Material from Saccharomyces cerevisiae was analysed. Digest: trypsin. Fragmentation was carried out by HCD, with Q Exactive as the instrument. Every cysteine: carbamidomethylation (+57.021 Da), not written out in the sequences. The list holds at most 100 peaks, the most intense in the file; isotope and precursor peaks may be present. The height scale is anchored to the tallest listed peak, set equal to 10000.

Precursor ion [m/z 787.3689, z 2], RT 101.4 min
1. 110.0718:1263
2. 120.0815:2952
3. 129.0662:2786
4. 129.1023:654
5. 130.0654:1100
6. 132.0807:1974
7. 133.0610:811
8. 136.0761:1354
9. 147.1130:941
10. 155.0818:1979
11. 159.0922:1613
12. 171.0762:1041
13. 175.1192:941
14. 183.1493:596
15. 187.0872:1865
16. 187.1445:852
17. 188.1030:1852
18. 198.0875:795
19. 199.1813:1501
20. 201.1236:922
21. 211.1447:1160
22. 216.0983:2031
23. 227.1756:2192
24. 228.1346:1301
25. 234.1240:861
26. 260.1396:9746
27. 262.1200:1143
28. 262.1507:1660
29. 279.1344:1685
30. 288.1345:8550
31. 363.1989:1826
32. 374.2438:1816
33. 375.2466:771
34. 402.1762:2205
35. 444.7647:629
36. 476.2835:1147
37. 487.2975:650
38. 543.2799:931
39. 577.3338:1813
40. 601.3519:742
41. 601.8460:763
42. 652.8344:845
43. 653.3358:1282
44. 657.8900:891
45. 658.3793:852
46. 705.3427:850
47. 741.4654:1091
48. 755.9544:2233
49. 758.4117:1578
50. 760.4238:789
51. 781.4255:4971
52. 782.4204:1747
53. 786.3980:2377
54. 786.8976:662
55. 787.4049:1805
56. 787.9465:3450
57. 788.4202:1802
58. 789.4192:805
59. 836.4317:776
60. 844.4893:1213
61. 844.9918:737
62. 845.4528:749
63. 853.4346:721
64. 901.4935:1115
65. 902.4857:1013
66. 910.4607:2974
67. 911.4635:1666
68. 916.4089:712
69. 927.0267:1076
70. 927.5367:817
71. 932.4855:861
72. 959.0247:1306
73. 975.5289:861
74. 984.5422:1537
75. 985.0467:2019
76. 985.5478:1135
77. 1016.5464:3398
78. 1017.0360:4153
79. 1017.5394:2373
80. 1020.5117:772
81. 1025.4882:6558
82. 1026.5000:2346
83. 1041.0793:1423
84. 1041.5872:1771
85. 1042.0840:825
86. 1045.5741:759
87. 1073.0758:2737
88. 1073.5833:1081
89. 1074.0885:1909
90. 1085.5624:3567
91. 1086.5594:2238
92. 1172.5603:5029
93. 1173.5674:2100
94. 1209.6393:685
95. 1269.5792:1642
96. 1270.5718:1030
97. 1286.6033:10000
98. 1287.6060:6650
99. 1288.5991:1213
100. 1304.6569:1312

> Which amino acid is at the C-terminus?
Arginine (R)

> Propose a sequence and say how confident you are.
TWNFDEGFTLTSR
Match probability: 0.99
Alternatives: none in contention

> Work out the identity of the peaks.
mz,ion
1286.6033,y11
260.1396,a2
288.1345,b2
1287.6060,y11 M+1
1025.4882,y9
1172.5603,y10
781.4255,y7
910.4607,y8
120.0815,Imm-F
1026.5000,y9 M+1
402.1762,b3
1173.5674,y10 M+1
363.1989,y3
577.3338,y5
911.4635,y8 M+1
262.1507,y2
1269.5792,y11-NH3
159.0922,Imm-W
1288.5991,y11 M+2
476.2835,y4
262.1200,internal-NF
1270.5718,y11-NH3 M+1
175.1192,y1
234.1240,internal-NF-CO